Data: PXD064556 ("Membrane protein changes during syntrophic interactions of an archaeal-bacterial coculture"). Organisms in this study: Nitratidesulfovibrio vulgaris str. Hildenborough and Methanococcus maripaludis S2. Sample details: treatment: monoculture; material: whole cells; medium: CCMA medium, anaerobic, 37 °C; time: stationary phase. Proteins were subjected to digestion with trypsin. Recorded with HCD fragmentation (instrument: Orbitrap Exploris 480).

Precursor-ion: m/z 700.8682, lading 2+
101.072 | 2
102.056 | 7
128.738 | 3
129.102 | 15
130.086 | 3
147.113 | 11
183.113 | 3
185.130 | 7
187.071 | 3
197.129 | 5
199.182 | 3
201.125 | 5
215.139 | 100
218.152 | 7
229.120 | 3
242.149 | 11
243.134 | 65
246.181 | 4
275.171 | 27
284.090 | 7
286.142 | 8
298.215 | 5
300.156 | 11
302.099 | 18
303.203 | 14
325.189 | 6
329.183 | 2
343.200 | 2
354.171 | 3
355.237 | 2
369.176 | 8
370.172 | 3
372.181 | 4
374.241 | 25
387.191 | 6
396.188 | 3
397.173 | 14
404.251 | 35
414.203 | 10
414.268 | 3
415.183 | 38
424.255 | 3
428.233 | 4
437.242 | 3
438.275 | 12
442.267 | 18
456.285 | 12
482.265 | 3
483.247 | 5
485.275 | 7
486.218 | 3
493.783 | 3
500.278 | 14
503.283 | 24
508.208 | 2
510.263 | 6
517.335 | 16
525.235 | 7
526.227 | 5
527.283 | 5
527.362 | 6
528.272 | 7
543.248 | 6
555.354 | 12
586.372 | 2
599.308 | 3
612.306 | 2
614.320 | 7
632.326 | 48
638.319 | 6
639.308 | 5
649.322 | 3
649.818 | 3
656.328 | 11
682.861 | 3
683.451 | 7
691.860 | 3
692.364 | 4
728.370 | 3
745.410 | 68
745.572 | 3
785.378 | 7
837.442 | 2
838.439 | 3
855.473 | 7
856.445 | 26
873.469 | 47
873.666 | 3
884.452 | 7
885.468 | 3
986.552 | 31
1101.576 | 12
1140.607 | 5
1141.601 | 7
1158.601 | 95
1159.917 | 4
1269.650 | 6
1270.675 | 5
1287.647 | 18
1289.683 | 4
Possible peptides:
* LEGDLQIEEVGAK (secure)
PTMs: none; Monoisotopic mass: 1399.7195 Da; Intensity explained: 69%; Bond coverage: 12 of 12; Source protein: Ketol-acid reductoisomerase (NADP(+)) (ilvC, Q6LZH4); Protein positions: 307-319; Order not shown by the fragments: none
Matched peaks:
m/z 101.07: immonium Q
m/z 102.06: immonium E
m/z 129.10: y1-H2O+
m/z 130.09: y1-NH3+
m/z 147.11: y1+
m/z 187.07: internal-EG
m/z 201.13: y2-NH3+
m/z 215.14: a2+
m/z 218.15: y2+
m/z 229.12: internal-DL
m/z 242.15: internal-LQ
m/z 243.13: b2+
m/z 275.17: y3+
m/z 284.09: internal-EGD-H2O
m/z 286.14: internal-GDL
m/z 300.16: b3+
m/z 302.10: internal-EGD
m/z 355.24: internal-LQI
m/z 374.24: y4+
m/z 387.19: a4+
m/z 397.17: b4-H2O+
m/z 415.18: b4+
m/z 428.23: y8-H2O++
m/z 437.24: y8++
m/z 485.28: y5-H2O+
m/z 493.78: y9++
m/z 503.28: y5+
m/z 528.27: b5+
m/z 614.32: y6-H2O+
m/z 632.33: y6+
m/z 638.32: b6-H2O+
m/z 656.33: b6+
m/z 691.86: prec-H2O++
m/z 692.36: prec-H2O++ iso1
m/z 745.41: y7+
m/z 856.45: y8-NH3+
m/z 873.47: y8+
m/z 986.55: y9+
m/z 1101.58: y10+
m/z 1158.60: y11+
m/z 1287.65: y12+